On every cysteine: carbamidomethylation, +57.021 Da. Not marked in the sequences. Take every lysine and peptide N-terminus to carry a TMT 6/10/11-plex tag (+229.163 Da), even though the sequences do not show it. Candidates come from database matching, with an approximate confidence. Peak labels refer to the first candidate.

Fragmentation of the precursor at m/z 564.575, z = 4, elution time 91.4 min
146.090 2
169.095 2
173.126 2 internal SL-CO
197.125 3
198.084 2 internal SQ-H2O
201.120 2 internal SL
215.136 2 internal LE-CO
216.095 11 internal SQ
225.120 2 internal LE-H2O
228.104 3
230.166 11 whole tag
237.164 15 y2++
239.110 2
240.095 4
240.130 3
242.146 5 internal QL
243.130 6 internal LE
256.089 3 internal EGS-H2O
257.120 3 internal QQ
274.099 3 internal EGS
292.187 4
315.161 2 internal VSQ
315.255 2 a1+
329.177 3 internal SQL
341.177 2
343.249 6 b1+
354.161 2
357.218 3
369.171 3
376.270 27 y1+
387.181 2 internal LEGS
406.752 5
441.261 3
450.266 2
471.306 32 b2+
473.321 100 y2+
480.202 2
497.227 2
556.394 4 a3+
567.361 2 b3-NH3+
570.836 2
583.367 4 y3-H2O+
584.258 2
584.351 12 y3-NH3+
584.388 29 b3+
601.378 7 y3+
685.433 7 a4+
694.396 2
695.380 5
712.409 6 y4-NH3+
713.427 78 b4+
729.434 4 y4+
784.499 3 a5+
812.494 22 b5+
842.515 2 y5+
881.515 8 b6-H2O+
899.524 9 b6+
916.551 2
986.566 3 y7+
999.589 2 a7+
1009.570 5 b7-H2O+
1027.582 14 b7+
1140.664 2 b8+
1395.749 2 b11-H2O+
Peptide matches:
- LQLEVSQLEGSLQQPK (prob. 0.99)
PTMs: only the fixed ones | Monoisotopic mass: 2254.2938 Da | Matched intensity: 88% | Bond coverage: 14 of 15 | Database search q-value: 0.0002 | Observed mass: 2254.271 Da

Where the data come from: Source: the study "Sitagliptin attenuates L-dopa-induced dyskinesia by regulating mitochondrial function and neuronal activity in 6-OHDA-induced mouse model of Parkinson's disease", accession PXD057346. Material from Mus musculus was analysed. Recorded for this sample: run type: fraction series; material: striatum; mixed conditions: vehicle + L-dopa and sitagliptin + L-dopa; fraction: fraction 05. The digestion used trypsin. Fragmentation by HCD; spectra measured on Orbitrap Exploris 240.